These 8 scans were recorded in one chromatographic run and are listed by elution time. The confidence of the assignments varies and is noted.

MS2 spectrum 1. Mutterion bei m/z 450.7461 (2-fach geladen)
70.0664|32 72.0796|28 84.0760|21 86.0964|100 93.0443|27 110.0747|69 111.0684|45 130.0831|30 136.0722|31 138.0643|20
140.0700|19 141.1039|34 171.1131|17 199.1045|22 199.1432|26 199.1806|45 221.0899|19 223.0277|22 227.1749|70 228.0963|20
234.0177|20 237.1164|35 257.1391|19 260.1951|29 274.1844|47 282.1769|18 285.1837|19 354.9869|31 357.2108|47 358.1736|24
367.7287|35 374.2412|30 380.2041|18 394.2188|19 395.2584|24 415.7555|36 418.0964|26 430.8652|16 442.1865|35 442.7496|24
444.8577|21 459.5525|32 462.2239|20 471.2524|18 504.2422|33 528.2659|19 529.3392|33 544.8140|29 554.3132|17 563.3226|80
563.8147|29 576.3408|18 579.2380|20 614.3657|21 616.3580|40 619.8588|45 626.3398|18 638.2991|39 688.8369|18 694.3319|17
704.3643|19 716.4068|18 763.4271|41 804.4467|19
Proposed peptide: HFLENLK
Confidence: fairly confident
Competing matches: nothing close
Error: -9.8 ppm; Bonds covered: 4 of 6; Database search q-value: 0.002; Protein match: arginase (L484_025588, W9RJ66)
Peak assignments: 86.10 [imm. L/I], 257.14 [a2], 260.20 [y2], 357.21 [y3-NH3], 374.24 [y3], 380.20 [b3-H2O], 616.36 [y5], 763.43 [y6]

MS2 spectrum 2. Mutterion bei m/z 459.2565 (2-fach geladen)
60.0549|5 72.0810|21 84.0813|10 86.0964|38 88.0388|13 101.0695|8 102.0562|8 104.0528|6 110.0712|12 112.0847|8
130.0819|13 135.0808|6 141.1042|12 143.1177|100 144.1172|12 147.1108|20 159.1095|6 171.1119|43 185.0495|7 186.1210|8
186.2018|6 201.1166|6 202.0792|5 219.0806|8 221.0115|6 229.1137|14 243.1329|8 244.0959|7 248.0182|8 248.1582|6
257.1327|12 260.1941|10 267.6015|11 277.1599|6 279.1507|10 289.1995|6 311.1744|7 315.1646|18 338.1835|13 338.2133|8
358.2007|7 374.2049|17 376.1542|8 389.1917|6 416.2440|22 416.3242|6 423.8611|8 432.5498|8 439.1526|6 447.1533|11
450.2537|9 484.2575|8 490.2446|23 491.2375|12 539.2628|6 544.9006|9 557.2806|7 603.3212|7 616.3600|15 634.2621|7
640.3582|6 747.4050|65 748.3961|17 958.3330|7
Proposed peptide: AVMSLPATK
Confidence: fairly confident
Competing matches: nothing close
Error: -7.3 ppm; Bonds covered: 6 of 8; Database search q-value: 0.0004; Protein match: chorismate synthase (L484_013413, W9RAG6)
Peak assignments: 72.08 [imm. V], 84.08 [imm. K-NH3], 86.10 [imm. L/I], 104.05 [imm. M], 143.12 [a2], 147.11 [y1], 171.11 [b2], 248.16 [y2], 374.20 [y7++], 389.19 [b4], 416.24 [y4], 450.25 [p-H2O++], 484.26 [b5-H2O], 616.36 [y6], 747.41 [y7]

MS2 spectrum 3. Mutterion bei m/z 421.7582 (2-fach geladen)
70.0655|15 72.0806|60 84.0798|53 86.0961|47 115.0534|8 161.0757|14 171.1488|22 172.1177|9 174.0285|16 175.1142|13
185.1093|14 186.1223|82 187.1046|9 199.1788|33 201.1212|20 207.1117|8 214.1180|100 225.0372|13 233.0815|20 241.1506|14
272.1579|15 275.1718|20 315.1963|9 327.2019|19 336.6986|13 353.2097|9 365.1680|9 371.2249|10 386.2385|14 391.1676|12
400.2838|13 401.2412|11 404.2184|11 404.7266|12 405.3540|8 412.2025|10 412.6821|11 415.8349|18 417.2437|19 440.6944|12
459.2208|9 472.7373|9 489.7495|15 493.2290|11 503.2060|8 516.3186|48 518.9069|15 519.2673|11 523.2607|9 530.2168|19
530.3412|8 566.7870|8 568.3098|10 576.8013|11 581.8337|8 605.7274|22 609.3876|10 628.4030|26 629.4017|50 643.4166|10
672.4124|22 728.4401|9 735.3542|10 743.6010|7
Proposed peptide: NVLVLER
Confidence: leaning
Competing matches: nothing close
Peak assignments: 72.08 [imm. V], 86.10 [imm. L/I], 186.12 [a2], 214.12 [b2], 327.20 [b3], 417.24 [y3], 516.32 [y4], 629.40 [y5]

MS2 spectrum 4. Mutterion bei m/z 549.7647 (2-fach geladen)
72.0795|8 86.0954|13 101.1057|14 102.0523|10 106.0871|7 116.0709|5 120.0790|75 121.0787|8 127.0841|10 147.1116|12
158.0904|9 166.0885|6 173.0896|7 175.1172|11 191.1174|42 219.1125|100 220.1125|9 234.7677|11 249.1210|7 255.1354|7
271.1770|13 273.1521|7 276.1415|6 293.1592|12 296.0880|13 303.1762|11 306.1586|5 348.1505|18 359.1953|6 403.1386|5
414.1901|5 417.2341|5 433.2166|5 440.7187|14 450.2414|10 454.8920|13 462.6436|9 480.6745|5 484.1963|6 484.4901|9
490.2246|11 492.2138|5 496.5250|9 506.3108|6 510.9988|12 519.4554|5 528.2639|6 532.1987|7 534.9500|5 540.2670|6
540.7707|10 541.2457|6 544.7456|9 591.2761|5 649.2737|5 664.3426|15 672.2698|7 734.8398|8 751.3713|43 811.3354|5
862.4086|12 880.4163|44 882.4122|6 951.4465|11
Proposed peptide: FAESDVFQR
Confidence: confident
Competing matches: nothing close
Error: +0.6 ppm; Bonds covered: 7 of 8; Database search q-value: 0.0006; Protein match: Peptidase M20 dimerisation domain-containing protein (L484_002939, W9R3V0)
Peak assignments: 72.08 [imm. V], 120.08 [imm. F], 158.09 [y1-NH3], 175.12 [y1], 191.12 [a2], 219.11 [b2], 303.18 [y2], 348.15 [b3], 433.22 [y3-NH3], 440.72 [y7++], 450.24 [y3], 490.22 [internal-DVFQ], 532.20 [b5-H2O], 541.25 [p-NH3++], 649.27 [b6], 664.34 [y5], 751.37 [y6], 862.41 [y7-H2O], 880.42 [y7], 951.45 [y8]

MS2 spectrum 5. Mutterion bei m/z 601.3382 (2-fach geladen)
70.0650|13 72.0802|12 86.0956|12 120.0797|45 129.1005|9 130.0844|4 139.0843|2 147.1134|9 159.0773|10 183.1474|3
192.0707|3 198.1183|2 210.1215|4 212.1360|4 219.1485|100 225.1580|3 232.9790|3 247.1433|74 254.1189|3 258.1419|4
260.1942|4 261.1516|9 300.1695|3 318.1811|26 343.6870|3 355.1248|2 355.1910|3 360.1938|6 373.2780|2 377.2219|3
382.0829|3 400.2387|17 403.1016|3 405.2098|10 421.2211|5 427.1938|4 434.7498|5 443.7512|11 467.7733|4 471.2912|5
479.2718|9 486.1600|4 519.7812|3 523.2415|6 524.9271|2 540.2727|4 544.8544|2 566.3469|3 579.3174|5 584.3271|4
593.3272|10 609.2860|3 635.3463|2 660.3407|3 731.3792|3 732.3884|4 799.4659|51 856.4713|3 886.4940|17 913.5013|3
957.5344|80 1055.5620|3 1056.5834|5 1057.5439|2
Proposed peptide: RFELNAPLNK
Confidence: fairly confident
Competing matches: nothing close
Error: +0.3 ppm; Bonds covered: 4 of 9; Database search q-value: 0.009
Peak assignments: 70.07 [imm. P], 86.10 [imm. L/I], 120.08 [imm. F], 129.10 [y1-H2O], 130.08 [y1-NH3], 147.11 [y1], 261.15 [y2], 471.29 [y4], 519.78 [b9-NH3++], 660.34 [b5], 731.38 [b6], 1055.56 [b9]

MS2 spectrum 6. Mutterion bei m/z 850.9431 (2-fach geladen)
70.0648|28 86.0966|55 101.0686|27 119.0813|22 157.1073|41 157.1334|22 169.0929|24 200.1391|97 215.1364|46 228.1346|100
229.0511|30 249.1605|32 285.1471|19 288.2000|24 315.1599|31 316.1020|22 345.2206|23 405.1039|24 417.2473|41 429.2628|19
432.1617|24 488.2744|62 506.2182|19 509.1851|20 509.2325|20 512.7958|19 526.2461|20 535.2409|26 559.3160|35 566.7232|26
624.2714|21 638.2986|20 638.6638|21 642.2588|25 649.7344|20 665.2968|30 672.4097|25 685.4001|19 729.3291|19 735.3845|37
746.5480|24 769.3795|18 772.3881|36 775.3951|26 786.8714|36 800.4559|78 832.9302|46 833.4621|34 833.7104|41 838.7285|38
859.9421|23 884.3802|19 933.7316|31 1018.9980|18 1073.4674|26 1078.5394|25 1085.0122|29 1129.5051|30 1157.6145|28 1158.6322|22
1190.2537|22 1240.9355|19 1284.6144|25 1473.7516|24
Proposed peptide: NLSTQDLEQLAAELR
Confidence: confident
Competing matches: nothing close
Error: -1.4 ppm; Bonds covered: 9 of 14; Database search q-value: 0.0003
Peak assignments: 86.10 [imm. L/I], 157.11 [y1-H2O], 200.14 [a2], 228.13 [b2], 288.20 [y2], 417.25 [y3], 488.27 [y4], 512.80 [y9-H2O++], 559.32 [y5], 672.41 [y6], 772.39 [b7], 800.46 [y7], 1157.61 [y10], 1473.75 [y13]

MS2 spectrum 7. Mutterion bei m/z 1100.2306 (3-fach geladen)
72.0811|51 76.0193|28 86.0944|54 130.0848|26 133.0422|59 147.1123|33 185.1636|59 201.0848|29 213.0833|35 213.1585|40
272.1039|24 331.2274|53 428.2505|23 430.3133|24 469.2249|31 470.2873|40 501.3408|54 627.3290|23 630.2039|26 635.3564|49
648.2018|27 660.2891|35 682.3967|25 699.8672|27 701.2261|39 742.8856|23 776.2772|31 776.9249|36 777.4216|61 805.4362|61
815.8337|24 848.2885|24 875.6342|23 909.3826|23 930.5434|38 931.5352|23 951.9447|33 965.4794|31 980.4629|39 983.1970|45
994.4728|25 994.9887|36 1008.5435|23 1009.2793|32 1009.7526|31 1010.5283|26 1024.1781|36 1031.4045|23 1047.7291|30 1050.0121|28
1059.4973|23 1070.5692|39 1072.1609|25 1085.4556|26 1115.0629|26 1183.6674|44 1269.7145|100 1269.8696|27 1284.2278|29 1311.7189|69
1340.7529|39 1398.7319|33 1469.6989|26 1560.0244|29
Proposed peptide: LVVDAETDKVLGASMC(cam)GPDAPEIMQGIAVALK
Confidence: fairly confident
Competing matches: nothing close
Error: +1.2 ppm; Bonds covered: 14 of 31; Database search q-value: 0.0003
Peak assignments: 72.08 [imm. V], 86.09 [imm. L/I], 130.08 [y1-NH3], 133.04 [imm. C(cam)], 147.11 [y1], 185.16 [a2], 201.08 [internal-AE], 213.16 [b2], 331.23 [y3], 501.34 [y5], 627.33 [b6], 635.36 [y12++], 699.87 [b14++], 776.92 [y15++], 777.42 [y15++ 13C], 805.44 [y16++], 930.54 [y9], 994.47 [y19++], 1050.01 [y21-NH3++], 1070.57 [b10], 1115.06 [y22++], 1183.67 [b11], 1269.71 [y12], 1311.72 [b13], 1340.75 [y13], 1398.73 [b14]

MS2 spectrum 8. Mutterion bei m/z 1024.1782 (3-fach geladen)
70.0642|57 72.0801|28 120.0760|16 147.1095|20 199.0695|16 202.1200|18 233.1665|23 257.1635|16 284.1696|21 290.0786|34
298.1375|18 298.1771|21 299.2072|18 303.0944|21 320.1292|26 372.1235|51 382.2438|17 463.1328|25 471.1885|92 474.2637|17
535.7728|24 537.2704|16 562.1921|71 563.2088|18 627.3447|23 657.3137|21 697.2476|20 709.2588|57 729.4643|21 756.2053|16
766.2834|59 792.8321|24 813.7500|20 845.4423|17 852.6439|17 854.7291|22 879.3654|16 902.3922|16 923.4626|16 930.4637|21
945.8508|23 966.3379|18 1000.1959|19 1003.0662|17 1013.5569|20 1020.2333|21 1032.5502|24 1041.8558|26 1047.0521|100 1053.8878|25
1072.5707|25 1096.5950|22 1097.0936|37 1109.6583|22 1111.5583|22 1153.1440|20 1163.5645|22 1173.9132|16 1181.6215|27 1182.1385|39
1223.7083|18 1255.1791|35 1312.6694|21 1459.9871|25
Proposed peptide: (ac)-MEC(cam)VFGLVGNGFAVVAADTSAVHSILVHK
Confidence: fairly confident
Competing matches: nothing close
Error: -9.4 ppm; Bonds covered: 9 of 28; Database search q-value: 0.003; Protein match: Proteasome subunit beta (L484_002590, W9SNM7)
Peak assignments: 72.08 [imm. V], 147.11 [y1], 284.17 [y2], 303.09 [b2], 463.13 [b3], 562.19 [b4], 709.26 [b5], 766.28 [b6], 879.37 [b7], 1047.05 [y21++], 1096.60 [y22++], 1097.09 [y22++ 13C], 1153.14 [y23++], 1181.62 [y24++], 1255.18 [y25++]

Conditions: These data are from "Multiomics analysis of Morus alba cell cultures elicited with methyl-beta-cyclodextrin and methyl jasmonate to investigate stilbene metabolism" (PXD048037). The sample is from Morus alba. Recorded for this sample: material: suspension culture cells; extract: total protein, phenol extraction, tryptic digest. The proteins underwent trypsin digestion. Mass spectrometer 6550 iFunnel Q-TOF LC/MS, fragmentation CID.